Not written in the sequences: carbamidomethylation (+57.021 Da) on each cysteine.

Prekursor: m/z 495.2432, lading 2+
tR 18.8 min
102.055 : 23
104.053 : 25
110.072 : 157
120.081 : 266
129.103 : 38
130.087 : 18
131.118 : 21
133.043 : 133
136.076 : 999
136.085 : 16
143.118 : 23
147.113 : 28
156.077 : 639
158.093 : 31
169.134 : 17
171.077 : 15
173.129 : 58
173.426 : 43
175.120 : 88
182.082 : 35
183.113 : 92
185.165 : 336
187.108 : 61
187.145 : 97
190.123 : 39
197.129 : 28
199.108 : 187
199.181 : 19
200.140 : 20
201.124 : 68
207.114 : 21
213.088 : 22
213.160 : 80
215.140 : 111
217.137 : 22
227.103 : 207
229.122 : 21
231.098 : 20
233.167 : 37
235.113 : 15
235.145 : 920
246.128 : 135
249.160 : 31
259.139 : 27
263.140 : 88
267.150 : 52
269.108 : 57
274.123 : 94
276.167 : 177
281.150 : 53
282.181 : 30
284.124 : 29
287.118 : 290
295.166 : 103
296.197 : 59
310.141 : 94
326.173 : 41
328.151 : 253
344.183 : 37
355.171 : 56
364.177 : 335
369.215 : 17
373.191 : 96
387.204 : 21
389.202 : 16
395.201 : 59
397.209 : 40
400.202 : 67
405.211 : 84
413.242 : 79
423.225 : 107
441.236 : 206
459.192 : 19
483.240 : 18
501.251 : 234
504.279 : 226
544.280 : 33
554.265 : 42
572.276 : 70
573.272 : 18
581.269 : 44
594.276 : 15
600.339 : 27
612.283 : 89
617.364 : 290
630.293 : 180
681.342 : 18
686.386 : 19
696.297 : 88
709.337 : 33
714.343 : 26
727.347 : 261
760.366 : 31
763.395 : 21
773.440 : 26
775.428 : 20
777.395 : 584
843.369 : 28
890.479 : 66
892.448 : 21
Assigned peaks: 156.08 (y1); 287.12 (y2); 400.20 (y3); 501.25 (y4); 630.29 (y5); 727.35 (y6); 364.18 (y6^2+); 263.14 (b2); 269.11 (y2-H2O); 483.24 (y4-H2O); 612.28 (y5-H2O); 709.34 (y6-H2O); 355.17 (y6-H2O^2+); 572.28 (b5-H2O); 235.15 (a2); 169.13 (int. VP-CO); 187.15 (int. TL-CO); 197.13 (int. VP); 199.11 (int. PE-CO); 213.09 (int. ET-H2O); 215.14 (int. TL); 227.10 (int. PE); 231.10 (int. ET); 310.14 (int. PET-H2O); 326.17 (int. VPE); 328.15 (int. PET); 344.18 (int. ETL); 441.24 (int. PETL); 102.06 (imm. E); 104.05 (imm. M); 110.07 (imm. H); 136.08 (imm. Y)
Top candidate: YVPETLMH
Assignment confidence: confident, 99%
Mods: none
Formula: C45H68N10O13S
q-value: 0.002
Measured neutral mass: 988.472 Da

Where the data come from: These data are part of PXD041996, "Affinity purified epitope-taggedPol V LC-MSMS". The origin of the sample is Arabidopsis thaliana. Recorded for this sample: strain: T87 cell line; material: cultured cells; genotype: stably expressing 3xFLAG-10xHis-NRPE1 and GFP; extract: anti-FLAG affinity purified Pol V complex; medium: JPL3 medium. Digestion was done with trypsin. Fragmentation was carried out by HCD, with Q Exactive as the instrument.